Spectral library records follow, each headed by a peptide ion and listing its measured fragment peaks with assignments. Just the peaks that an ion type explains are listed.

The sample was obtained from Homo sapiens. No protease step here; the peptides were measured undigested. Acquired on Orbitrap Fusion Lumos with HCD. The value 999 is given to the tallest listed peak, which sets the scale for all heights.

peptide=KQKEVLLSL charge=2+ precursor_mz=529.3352
(219.134, 999) (y(2))
(839.536, 833) (b(7))
(726.451, 592) (b(6))
(201.124, 293) (y(2)-H2O)
(132.102, 255) (y(1))
(613.367, 215) (b(5))
(463.788, 204) (b(8)^2)
(926.566, 183) (b(8))
(420.271, 162) (b(7)^2)
(520.828, 158) (p-H2O^2 iso1)
(199.180, 140) (internal LL-CO)
(520.330, 122) (p-H2O^2)
(363.729, 120) (b(6)^2)
(227.175, 104) (internal LL)
(929.566, 98) (y(8))
(332.218, 84) (y(3))
(801.505, 75) (y(7))
(822.516, 74) (b(7)-NH3)
(709.422, 73) (b(6)-NH3)
(811.542, 68) (a(7))
(454.781, 67) (b(8)-H2O^2)
(239.150, 62) (b(2)-H2O)
(708.442, 55) (b(6)-H2O)
Estimated probability: 0.90
Could also be: KQVKELISL - 0.05

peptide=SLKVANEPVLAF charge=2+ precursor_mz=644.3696
(938.530, 999) (b(9))
(742.409, 532) (b(7))
(420.235, 492) (b(8)^2)
(166.086, 447) (y(1))
(120.081, 441) (Imm-F)
(237.123, 436) (y(2))
(1051.615, 291) (b(10))
(185.128, 210) (internal LA)
(173.129, 159) (a(2))
(921.505, 156) (b(9)-NH3)
(499.324, 148) (b(5))
(201.124, 142) (b(2))
(469.770, 128) (b(9)^2)
(157.133, 124) (internal LA-CO)
(310.212, 115) (internal PVL)
(371.708, 111) (b(7)^2)
(169.133, 101) (internal PV-CO)
(725.386, 96) (b(7)-NH3)
(546.329, 90) (y(5))
(428.286, 89) (b(4))
(197.128, 88) (internal PV)
(171.113, 84) (internal VA)
(613.366, 81) (b(6))
(1122.654, 74) (b(11))
(1023.619, 66) (a(10))
(381.249, 64) (internal PVLA)
(227.103, 60) (internal EP)
Estimated probability: 0.99

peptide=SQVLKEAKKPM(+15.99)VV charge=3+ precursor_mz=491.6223
(629.385, 999) (y(11)^2)
(216.098, 785) (b(2))
(579.850, 493) (y(10)^2)
(597.387, 354) (y(11)-CH4SO^2)
(523.308, 297) (y(9)^2)
(470.292, 228) (p-CH4SO^3)
(917.512, 217) (y(8))
(684.901, 210) (y(12)-NH3^2)
(461.243, 169) (y(4))
(315.167, 166) (b(3))
(394.739, 155) (y(7)^2)
(547.852, 127) (y(10)-CH4SO^2)
(788.472, 124) (y(7))
(589.338, 120) (y(5))
(570.845, 111) (y(10)-H2O^2)
(118.086, 103) (y(1))
(717.436, 93) (y(6))
(1045.610, 93) (y(9))
(242.187, 80) (internal LK)
(199.071, 74) (b(2)-NH3)
(628.859, 72) (b(11)^2)
(678.391, 72) (b(12)^2)
(362.740, 66) (y(7)-CH4SO^2)
(217.155, 62) (y(2))
Estimated probability: 0.99

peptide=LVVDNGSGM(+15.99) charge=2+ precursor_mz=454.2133
(185.165, 999) (a(2))
(166.053, 396) (y(1))
(223.075, 393) (y(2))
(213.160, 380) (b(2))
(159.076, 178) (y(2)-CH4SO)
(631.271, 140) (y(7)-CH4SO)
(349.118, 136) (y(4)-H2O)
(367.130, 78) (y(4))
(481.172, 72) (y(5))
(310.107, 67) (y(3))
(677.257, 67) (y(7)-H2O)
(695.269, 64) (y(7))
Estimated probability: 0.99